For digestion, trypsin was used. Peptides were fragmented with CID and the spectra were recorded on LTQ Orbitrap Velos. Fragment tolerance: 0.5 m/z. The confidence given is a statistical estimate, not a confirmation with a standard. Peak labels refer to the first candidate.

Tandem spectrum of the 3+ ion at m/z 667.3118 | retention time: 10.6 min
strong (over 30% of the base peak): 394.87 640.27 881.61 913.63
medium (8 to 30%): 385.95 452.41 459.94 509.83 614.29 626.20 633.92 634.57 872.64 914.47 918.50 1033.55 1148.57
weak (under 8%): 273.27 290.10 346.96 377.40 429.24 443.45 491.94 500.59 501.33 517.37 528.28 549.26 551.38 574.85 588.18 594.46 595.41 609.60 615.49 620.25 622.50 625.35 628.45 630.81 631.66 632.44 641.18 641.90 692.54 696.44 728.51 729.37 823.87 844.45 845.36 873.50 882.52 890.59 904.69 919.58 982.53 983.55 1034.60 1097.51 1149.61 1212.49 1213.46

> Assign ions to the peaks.
290.10 (y2) | 385.95 (y6-H2O(2+)) | 394.87 (y6(2+)) | 429.24 (y3-NH3) | 452.41 (y7(2+)) | 509.83 (y8(2+)) | 528.28 (y4-NH3) | 549.26 (b6(2+)) | 640.27 (y10(2+)) | 728.51 (b9(2+)) | 913.63 (b12(2+)) | 982.53 (b5) | 983.55 (b5 iso1) | 1097.51 (b6) | 1212.49 (b7) | 1213.46 (b7 iso1)

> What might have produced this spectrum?
1. (itraq8)-RC(cam)VM(ox)DDDNEVRDR	very strong

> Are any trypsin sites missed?
2 missed, following R1 and R11.

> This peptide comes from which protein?
Coatomer subunit gamma-1 (Copg1, Q4AEF8, Rattus norvegicus), residues 515 to 527.

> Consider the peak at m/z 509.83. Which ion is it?
m/z 509.83 corresponds to y8(2+), i.e. the last 8 residues (DDNEVRDR), charge 2+.

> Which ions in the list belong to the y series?
y2, y6, y7, y8 and y10.